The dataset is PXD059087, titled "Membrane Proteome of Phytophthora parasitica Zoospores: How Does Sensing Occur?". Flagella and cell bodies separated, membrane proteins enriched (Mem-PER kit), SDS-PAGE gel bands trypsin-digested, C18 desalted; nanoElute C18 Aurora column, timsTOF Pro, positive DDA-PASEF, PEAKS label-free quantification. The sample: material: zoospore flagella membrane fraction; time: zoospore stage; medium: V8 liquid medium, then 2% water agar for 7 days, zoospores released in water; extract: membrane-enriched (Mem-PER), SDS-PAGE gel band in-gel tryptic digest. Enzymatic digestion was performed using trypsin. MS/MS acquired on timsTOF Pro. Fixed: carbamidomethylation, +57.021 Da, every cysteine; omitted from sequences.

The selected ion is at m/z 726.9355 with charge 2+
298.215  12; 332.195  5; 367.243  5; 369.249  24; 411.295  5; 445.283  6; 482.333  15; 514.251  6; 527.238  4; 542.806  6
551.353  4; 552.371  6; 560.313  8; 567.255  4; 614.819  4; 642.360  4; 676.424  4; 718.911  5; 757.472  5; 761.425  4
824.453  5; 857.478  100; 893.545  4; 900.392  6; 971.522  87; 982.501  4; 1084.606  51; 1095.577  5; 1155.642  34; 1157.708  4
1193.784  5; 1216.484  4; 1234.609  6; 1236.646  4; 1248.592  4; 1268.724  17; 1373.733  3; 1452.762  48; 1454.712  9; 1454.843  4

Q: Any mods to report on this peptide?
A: Negative.

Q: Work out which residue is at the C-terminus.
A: Lysine, written K.

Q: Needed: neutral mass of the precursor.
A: (m/z − 1.00728) × 2 = 1451.856 Da.

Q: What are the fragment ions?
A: 857.48 y8; 971.52 y9; 1084.61 y10; 1155.64 y11; 369.25 b4; 1268.72 y12; 482.33 b5; 298.22 b3; 560.31 y5; 445.28 y4; 542.81 y10^2; 332.20 y3; 893.55 b9

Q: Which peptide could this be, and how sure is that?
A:
1) ALLAINPSIDIANK - good

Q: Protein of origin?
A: Hsp70-Hsp90 organising protein (AM588_10003564, W2GQV5), residues 234 to 247.

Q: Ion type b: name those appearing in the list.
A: b3, b4, b5 and b9.